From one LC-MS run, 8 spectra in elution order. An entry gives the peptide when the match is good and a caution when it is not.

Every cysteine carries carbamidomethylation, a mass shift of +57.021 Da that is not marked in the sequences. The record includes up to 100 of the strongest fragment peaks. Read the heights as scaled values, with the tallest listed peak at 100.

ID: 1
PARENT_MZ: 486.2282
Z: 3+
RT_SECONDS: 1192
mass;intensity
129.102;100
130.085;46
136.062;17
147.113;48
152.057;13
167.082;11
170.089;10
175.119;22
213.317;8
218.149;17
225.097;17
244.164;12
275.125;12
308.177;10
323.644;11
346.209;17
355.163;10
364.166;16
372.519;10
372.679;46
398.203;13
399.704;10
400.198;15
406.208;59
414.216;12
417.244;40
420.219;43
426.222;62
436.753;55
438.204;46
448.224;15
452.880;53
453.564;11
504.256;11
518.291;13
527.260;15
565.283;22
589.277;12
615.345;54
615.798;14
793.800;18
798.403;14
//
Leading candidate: KSHHANS(ph)PTAGAAK, probable / KS(ph)HHANSPTAGAAK, outside chance
The fragments leave the site open.
PTMs: phosphorylation on S7; Elemental formula: C57H94N21O22P; Error: +0.5 ppm; Order not shown by the fragments: K1-S7, G11-A12
Fragment annotation under the best match:
y(1)-H2O 129.102
y(1)-NH3 130.085
y(1) 147.113
y(2) 218.149
y(7)^2 308.177
y(4) 346.209
b(7)-H3PO4^2 372.679
internal PTAGA 398.203
y(9)-H3PO4^2 399.704
y(5) 417.244
p-H3PO4^3 453.564
y(6) 518.291
y(7) 615.345
y(13)-H3PO4^2 615.798
y(9)-H3PO4 798.403

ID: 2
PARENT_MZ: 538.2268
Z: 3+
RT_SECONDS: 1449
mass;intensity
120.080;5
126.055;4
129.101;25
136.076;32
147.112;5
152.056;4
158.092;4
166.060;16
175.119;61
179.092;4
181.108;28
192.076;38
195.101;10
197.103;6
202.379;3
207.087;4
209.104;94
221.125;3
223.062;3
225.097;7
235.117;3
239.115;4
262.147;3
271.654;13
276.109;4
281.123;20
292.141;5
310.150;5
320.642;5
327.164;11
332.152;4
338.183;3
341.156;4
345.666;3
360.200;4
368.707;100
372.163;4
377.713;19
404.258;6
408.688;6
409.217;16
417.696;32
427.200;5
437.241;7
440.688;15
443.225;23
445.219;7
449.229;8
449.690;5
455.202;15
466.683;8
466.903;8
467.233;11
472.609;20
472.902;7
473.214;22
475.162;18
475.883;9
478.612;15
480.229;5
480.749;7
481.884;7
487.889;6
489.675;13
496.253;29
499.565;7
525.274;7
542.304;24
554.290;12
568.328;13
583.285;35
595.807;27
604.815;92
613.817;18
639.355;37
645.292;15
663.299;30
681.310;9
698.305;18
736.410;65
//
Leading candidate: AHTFSHPPS(ph)S(ph)TKR, probable
PTMs: phosphorylation on S9 and phosphorylation on S10; Elemental formula: C63H99N21O25P2; Error: -0.7 ppm; Order not shown by the fragments: A1-H2, F4-H6, P7-S10, T11-K12
Fragment annotation:
imm F 120.080
y(1)-NH3 158.092
y(1) 175.119
a(2) 181.108
b(2) 209.104
b(3)-H2O 292.141
b(3) 310.150
y(5)-H3PO4^2 320.642
b(6)-H2O^2 332.152
b(6)^2 341.156
internal FSH 372.163
y(3) 404.258
y(7)-H3PO4^2 417.696
y(7)^2 466.683
internal HTFS 473.214
b(6)-H2O 663.299
b(6) 681.310

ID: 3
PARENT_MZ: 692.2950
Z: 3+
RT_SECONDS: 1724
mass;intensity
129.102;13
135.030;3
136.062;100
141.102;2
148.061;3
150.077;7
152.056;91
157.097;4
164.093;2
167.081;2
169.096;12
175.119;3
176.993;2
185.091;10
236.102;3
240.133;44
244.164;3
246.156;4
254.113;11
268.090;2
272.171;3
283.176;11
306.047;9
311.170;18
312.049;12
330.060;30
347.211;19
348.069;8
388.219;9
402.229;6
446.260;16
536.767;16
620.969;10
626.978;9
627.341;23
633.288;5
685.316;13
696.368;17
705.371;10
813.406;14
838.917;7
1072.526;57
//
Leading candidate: SPS(ph)SESS(ph)PQHPTPPARPR, outside chance / S(ph)PSSESS(ph)PQHPTPPARPR, outside chance / SPS(ph)SES(ph)SPQHPTPPARPR, outside chance / S(ph)PSSES(ph)SPQHPTPPARPR, outside chance
The fragments leave the site open.
Fragment annotation under the best match:
a(2) 157.097
b(2)-H2O 167.081
y(1) 175.119
b(2) 185.091
b(3)-H3PO4 254.113
y(2) 272.171
y(6)^2 347.211
y(8)^2 446.260
y(11)^2 627.341
y(13)-H3PO4^2 705.371
y(15)-H3PO4^2 813.406

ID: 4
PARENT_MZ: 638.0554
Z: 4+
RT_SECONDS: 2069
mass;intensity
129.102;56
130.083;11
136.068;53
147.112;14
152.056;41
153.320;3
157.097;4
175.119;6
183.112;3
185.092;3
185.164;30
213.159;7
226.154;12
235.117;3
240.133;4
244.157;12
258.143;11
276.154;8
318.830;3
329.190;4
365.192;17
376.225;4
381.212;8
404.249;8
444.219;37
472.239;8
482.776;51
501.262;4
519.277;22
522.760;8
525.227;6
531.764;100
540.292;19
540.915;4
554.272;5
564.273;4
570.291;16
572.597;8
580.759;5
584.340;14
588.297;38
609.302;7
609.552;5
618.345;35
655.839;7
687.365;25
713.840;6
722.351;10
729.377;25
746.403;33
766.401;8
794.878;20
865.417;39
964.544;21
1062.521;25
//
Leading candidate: KPSTSSVTS(ph)DEKVDYVQVDKEK, uncertain / KPSTSSVT(ph)SDEKVDYVQVDKEK, uncertain
The fragments leave the site open.
Fragment annotation under the best match:
y(1)-H2O 129.102
y(1) 147.112
b(3)^2 157.097
b(2) 226.154
y(2)-H2O 258.143
y(2) 276.154
y(6)-NH3^2 365.192
y(3) 404.249
internal DEKV 472.239
b(5) 501.262
y(4) 519.277
b(6)-H2O 570.291
b(6) 588.297
y(5) 618.345
b(7) 687.365
b(14)-H3PO4^2 722.351
y(6)-NH3 729.377
y(6) 746.403

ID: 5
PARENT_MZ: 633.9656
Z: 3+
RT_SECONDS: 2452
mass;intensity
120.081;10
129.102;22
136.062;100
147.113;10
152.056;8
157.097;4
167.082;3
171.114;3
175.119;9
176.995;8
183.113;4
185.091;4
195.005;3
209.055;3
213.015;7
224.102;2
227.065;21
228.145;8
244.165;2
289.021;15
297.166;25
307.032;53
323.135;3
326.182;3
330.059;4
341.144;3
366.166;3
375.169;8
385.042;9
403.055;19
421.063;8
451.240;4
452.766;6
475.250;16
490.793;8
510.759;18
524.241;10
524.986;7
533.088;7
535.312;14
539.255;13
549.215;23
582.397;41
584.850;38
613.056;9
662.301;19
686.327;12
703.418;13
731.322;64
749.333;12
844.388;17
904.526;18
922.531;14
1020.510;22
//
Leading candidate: RAS(ph)PGLSMPSSS(ph)PPIKK, favoured / RAS(ph)PGLSMPSS(ph)SPPIKK, outside chance / RAS(ph)PGLSMPS(ph)SSPPIKK, outside chance
The fragments leave the site open.
Fragment annotation under the best match:
y(1)-H2O 129.102
y(1) 147.113
b(2) 228.145
b(3)-H3PO4 297.166
b(7)-H3PO4^2 326.182
b(7)-H2O^2 366.166
b(7)^2 375.169
b(5)-H3PO4 451.240
y(9)^2 510.759
b(5) 549.215
y(5) 582.397
b(6) 662.301
b(7)-H2O 731.322
b(7) 749.333
y(9)-H3PO4 922.531
y(9) 1020.510

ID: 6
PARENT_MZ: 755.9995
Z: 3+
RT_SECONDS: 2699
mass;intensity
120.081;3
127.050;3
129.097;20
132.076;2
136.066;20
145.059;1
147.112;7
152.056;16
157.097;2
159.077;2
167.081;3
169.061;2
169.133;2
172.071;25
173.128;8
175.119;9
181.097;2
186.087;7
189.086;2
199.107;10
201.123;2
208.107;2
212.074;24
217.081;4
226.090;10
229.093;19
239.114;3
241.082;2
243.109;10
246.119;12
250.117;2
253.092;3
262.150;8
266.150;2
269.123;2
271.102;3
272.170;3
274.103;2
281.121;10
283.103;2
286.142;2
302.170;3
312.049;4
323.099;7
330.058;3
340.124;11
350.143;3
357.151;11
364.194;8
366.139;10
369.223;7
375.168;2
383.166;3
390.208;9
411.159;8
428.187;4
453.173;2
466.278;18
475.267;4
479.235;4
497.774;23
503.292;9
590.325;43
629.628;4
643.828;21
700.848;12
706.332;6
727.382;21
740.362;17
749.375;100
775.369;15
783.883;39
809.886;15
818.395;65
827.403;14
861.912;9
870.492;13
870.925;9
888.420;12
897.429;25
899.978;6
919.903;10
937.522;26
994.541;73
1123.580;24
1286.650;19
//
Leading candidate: NGGQASSS(ph)PNYEGPLHSLQSR, secure
PTMs: phosphorylation on S8; Elemental formula: C90H141N30O37P; Error: -2.0 ppm; Order not shown by the fragments: N1-G2, S6-S8, P14-L15
Fragment annotation:
internal AS 159.077
b(2) 172.071
internal SL-CO 173.128
y(1) 175.119
internal GQ 186.087
internal SL 201.123
b(3) 229.093
internal GGQ 243.109
y(2) 262.150
b(4)-NH3 340.124
b(4) 357.151
y(6)^2 364.194
internal PNY 375.168
y(3) 390.208
b(5)-NH3 411.159
b(5) 428.187
y(9)^2 497.774
y(4) 503.292
y(5) 590.325
y(11)^2 643.828
y(12)^2 700.848
y(6) 727.382
y(13)-H2O^2 740.362
y(13)^2 749.375
y(14)-H3PO4^2 783.883
y(15)-H3PO4^2 827.403
y(16)^2 919.903
y(8) 937.522
y(9) 994.541
y(10) 1123.580
y(11) 1286.650

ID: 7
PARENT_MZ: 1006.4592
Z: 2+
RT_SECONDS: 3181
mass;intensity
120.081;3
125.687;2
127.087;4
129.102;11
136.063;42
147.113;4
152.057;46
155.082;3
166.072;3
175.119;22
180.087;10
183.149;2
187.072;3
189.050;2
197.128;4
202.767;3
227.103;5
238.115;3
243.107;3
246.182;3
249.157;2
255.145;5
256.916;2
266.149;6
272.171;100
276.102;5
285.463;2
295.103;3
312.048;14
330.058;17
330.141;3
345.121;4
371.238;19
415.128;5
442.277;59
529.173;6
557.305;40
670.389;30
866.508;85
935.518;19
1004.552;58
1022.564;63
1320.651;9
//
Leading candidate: AGM(ox)SSNQSISS(ph)PVLDAVPR, probable
PTMs: oxidation on M3 and phosphorylation on S11; Elemental formula: C79H135N24O33PS; Error: -2.1 ppm; Order not shown by the fragments: A1-M3, S4-Q7, S8-S11, P12-V13
Fragment annotation:
y(1) 175.119
internal DA 187.072
internal PV 197.128
internal NQ 243.107
y(2)-NH3 255.145
y(2) 272.171
b(3) 276.102
internal SNQ 330.141
b(4)-H2O 345.121
y(3) 371.238
y(4) 442.277
y(5) 557.305
y(6) 670.389
y(8) 866.508
y(10)-H3PO4 1022.564
y(12) 1320.651

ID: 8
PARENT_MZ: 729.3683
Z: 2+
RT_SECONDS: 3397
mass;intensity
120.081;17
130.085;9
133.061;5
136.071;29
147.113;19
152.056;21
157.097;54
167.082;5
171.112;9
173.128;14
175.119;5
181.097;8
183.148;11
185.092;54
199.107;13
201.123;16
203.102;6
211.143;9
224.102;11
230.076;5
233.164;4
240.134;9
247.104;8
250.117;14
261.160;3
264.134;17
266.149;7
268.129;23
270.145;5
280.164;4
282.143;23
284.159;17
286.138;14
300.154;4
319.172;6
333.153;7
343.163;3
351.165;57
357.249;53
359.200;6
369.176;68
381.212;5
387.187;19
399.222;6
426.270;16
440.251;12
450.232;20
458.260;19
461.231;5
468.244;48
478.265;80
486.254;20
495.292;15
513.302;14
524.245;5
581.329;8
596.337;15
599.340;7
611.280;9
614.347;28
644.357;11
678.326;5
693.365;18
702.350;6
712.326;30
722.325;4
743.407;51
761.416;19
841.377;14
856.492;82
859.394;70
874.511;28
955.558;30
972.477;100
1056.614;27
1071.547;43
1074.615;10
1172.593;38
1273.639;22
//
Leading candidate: SPTTVLFTSS(ph)PIK, secure
PTMs: phosphorylation on S10; Elemental formula: C63H105N14O23P; Error: +0.4 ppm; Order not shown by the fragments: S1-P2, P11-I12
Fragment annotation:
imm F 120.081
y(1)-NH3 130.085
y(1) 147.113
a(2) 157.097
b(2)-H2O 167.082
internal PT-CO 171.112
internal TV-CO 173.128
internal PT-H2O 181.097
internal PI-CO 183.148
b(2) 185.092
internal PT 199.107
internal TV 201.123
internal TT 203.102
internal PI 211.143
internal LF-CO 233.164
internal LF 261.160
b(3)-H2O 268.129
internal PTT-H2O 282.143
b(3) 286.138
internal PTT 300.154
y(3) 357.249
b(4)-H2O 369.176
y(7)-H3PO4^2 381.212
b(4) 387.187
internal PTTV 399.222
y(4)-H3PO4 426.270
a(5) 458.260
b(5)-H2O 468.244
b(5) 486.254
y(5)-H3PO4 513.302
y(4) 524.245
b(6)-H2O 581.329
b(6) 599.340
y(5) 611.280
y(6)-H3PO4 614.347
y(6) 712.326
y(7)-H3PO4 761.416
y(7)-H2O 841.377
y(7) 859.394
y(8) 972.477
y(9) 1071.547
y(10)-H3PO4 1074.615
y(10) 1172.593
y(11) 1273.639

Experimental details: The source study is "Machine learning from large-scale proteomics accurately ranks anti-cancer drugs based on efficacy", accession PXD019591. organism=Homo sapiens. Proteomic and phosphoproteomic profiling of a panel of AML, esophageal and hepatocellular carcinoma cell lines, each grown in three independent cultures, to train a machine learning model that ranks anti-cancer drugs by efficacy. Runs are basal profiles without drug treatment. The sample was digested using trypsin. What were the spectra measured on? Q Exactive Plus.